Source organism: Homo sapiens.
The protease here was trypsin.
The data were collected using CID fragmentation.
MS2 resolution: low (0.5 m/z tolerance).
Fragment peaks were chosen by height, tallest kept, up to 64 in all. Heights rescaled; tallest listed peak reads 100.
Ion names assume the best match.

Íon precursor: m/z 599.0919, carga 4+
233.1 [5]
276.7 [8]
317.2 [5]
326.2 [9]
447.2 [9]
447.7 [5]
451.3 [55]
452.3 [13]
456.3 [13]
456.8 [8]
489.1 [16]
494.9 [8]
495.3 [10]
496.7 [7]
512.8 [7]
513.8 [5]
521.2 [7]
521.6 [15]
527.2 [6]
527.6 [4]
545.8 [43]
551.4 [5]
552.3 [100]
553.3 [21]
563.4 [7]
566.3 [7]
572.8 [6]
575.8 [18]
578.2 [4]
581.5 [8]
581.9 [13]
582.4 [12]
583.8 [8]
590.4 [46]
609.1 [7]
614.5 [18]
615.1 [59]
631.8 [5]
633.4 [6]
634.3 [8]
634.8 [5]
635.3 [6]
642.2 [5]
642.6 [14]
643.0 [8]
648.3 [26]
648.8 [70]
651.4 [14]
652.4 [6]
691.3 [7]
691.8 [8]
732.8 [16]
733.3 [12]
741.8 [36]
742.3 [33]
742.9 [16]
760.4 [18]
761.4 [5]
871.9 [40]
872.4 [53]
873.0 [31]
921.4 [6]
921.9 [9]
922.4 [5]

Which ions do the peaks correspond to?
y1 +K(tmtpro) 451.3, y2 +T 552.3, y2^2 276.7, y3 +V 651.4, y3^2 326.2, y5^2 +PY 456.3, b7^2 521.6, b10^2 +LIN 691.3, b11^2 +T 741.8, b13^2 +PY 872.4, b14^2 +V 921.9, y3-18 633.4, b9^2 or y3-17 634.3, y1 M+1 452.3, y2 M+1 553.3, y3 M+1 652.4

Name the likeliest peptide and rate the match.
(tmtpro)-QGPLHGM(ox)LINTPYVTK(tmtpro), probability 99%

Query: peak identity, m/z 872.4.
It is b13^2 at m/z 872.4: the first 13 residues (QGPLHGMLINTPY), charge 2+.